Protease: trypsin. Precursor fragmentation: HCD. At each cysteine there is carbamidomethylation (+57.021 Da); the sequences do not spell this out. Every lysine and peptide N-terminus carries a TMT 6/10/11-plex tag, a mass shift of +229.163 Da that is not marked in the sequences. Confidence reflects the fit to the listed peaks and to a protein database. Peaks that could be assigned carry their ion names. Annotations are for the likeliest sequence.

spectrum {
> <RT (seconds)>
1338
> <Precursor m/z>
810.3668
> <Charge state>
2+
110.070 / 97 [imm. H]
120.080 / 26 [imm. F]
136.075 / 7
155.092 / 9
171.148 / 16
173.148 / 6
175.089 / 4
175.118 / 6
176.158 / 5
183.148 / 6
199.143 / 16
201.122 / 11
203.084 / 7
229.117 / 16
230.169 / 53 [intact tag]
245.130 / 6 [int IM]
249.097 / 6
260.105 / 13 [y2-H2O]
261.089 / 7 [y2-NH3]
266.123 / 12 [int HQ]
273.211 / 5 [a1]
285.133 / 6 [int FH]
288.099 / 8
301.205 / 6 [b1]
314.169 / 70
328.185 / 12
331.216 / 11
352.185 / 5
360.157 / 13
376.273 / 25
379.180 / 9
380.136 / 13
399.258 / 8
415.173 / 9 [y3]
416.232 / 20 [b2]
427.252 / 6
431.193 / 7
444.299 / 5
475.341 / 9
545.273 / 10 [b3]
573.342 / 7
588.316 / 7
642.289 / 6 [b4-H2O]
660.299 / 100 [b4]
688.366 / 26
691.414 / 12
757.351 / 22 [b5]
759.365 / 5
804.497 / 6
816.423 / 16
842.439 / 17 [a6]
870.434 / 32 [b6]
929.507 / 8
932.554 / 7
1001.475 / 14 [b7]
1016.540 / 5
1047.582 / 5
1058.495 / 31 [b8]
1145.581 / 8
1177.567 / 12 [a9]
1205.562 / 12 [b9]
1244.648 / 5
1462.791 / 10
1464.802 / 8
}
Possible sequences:
* ADEDPIMGFHQM | confident
Chemical formula: C67[13C]4H107N16[15N]O22S2
Error: -8.1 ppm
Share of listed intensity explained: 53%
Bond coverage: 9 of 11
Termini: one end was not made by the enzyme
Order not shown by the fragments: H10-M12